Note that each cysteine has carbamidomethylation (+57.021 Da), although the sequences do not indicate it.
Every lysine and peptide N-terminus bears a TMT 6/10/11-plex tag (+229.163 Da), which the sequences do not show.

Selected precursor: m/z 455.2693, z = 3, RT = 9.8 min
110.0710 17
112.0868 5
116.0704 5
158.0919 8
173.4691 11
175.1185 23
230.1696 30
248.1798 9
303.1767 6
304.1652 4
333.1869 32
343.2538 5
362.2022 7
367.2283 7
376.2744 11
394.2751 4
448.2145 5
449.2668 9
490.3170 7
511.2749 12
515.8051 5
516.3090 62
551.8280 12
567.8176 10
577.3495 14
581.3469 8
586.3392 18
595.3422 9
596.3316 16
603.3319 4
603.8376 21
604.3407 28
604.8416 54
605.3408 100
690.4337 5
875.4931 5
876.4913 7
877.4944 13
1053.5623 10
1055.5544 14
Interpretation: LSKEDASR
How sure: 0.99
Modifications: only the fixed ones
Elemental formula: C52[13C]8H104N14[15N]2O19
Calculated mass: 1362.7873 Da
Intensity explained: 37%
Species: Chaetomium thermophilum
Precursor neutral mass: 1362.786 Da
Residues the ladder does not order: S2-K3
Interpreted peaks:
112.0868  imm(R-17)
158.0919  y1-17
175.1185  y1
230.1696  intact tag
333.1869  y3
343.2538  b1
394.2751  b3^2+
448.2145  y4
449.2668  p-18^3+
511.2749  y7^2+
516.3090  b5^2+
551.8280  b6^2+
586.3392  b7-18^2+
595.3422  b7^2+

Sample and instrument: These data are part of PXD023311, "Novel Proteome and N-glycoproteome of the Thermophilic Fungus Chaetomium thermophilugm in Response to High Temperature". The sample was obtained from Thermochaetoides thermophila. Recorded for this sample: strain: CGMCC 3.17990; material: mycelium; medium: CCM medium; time: 3 days growth; temperature: 30, 50 and 55 °C mixed in one TMT set; fraction: 3. Proteolytic enzyme: trypsin. How were the spectra acquired? On Q Exactive Plus, using HCD.